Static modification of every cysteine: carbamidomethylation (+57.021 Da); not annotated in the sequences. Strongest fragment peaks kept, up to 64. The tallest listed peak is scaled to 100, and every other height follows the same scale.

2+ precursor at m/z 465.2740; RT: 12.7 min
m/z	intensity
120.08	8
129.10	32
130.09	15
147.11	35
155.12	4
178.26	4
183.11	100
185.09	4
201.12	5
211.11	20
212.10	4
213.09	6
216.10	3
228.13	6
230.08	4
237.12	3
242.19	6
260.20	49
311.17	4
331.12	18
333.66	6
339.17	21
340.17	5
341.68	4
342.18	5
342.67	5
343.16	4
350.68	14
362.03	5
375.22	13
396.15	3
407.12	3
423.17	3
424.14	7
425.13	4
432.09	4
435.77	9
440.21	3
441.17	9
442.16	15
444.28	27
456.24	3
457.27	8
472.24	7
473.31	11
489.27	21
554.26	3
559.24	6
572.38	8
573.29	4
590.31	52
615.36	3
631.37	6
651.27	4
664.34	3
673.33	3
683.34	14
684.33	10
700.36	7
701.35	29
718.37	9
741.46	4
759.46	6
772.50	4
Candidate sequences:
* (carb)-NTVVPTKK 0.30
Annotated peaks: 147.11 -> y1 +K | 473.31 -> y4 +PTK | 572.38 -> y5 +V | 772.50 -> y7 +TV | 129.10 -> y1-H2O | 130.09 -> y1-NH3 | 340.17 -> b3-H2O | 440.21 -> b4-NH3

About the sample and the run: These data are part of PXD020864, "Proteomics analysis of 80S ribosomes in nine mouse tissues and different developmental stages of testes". Sampled organism(s): Mus musculus. Peptides were produced with trypsin as the protease. Fragmentation: HCD; instrument: Orbitrap Fusion Lumos.